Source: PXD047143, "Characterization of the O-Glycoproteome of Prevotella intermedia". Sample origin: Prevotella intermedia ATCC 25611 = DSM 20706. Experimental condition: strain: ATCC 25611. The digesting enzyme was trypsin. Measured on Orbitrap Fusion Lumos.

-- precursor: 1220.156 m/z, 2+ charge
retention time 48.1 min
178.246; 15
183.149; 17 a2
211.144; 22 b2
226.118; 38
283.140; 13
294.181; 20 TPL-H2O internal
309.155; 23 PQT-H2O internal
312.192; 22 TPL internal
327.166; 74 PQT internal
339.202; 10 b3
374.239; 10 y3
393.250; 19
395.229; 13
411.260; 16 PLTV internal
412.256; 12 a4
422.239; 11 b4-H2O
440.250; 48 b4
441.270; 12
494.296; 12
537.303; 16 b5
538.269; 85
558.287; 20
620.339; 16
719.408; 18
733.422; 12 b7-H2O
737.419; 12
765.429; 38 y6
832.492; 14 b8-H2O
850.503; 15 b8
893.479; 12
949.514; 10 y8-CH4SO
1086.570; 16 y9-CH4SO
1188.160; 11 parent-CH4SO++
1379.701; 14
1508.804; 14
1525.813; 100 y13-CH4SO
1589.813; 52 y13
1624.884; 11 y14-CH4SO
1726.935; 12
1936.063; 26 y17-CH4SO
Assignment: IPQTPLTVPLTQHTM[Oxidation]PFFNIK
Chance of being right: 0.90
Also possible: none found
Modified residues: oxidation on M15 | Explained intensity: 65% | Cleavages seen: 7 of 20 | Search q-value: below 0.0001 | Order not fixed by the main ion series: I1-P2, L6-V8, P9-M15, P16-F18, N19-K21